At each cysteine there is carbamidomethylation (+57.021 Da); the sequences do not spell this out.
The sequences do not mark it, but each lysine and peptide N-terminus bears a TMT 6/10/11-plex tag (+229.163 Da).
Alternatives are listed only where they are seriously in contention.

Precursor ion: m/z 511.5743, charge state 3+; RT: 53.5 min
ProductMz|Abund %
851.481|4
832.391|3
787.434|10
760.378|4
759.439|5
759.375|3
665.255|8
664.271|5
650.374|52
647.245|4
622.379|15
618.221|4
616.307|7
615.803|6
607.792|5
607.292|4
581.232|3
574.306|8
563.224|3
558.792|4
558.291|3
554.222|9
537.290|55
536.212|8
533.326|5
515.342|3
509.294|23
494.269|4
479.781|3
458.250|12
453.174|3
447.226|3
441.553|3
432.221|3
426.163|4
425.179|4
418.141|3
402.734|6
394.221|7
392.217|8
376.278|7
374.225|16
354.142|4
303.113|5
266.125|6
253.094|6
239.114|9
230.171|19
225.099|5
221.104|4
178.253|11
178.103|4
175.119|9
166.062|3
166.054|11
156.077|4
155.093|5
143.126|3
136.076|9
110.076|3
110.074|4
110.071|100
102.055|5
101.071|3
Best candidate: SGYLHQAEDHM[+15.9949]
P(correct): 95%
Formula: C62[13C]4H98N17[15N]O22S
Mass error: +5.4 ppm
Intensity explained: 72%
Backbone bonds with an ion: 8 of 10
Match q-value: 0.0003
Protein match: Extracellular solute-binding protein family 5 (Dhaf_3016, B8FZX8)
Organism: Desulfitobacterium hafniense
Neutral mass: 1531.701 Da
Termini: one end was not made by the enzyme
Stretches of unproven order: S1-G2, A7-E8
What each peak is:
Q immonium	101.071
E immonium	102.055
H immonium	110.071
Y immonium	136.076
y_1	166.054
internal DH-CO	225.099
cleaved tag	230.171
y_2-CH4SO	239.114
internal DH	253.094
internal HQ	266.125
y_2	303.113
y_3-CH4SO	354.142
b_2	374.225
b_5²⁺	394.221
y_3	418.141
internal AEDH	453.174
b_6²⁺	458.250
a_3	509.294
b_3	537.290
y_5-CH4SO	554.222
b_8²⁺	558.291
b_9-NH3²⁺	607.292
b_9-NH3²⁺ 13C	607.792
b_9²⁺	615.803
b_9²⁺ 13C	616.307
y_5	618.221
a_4	622.379
b_4	650.374
a_5	759.439
b_5	787.434

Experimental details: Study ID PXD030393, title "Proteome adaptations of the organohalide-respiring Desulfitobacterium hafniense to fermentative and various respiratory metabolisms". Species sampled: Desulfitobacterium hafniense DCB-2. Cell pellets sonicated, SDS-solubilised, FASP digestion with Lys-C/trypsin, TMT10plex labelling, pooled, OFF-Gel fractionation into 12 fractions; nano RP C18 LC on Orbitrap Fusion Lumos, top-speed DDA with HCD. Conditions of this sample: strain: DCB-2; material: cells; extract: OFF-Gel peptide fraction; fraction: 05. Proteolytic enzyme: trypsin. Acquisition details: instrument Orbitrap Fusion Lumos, fragmentation HCD.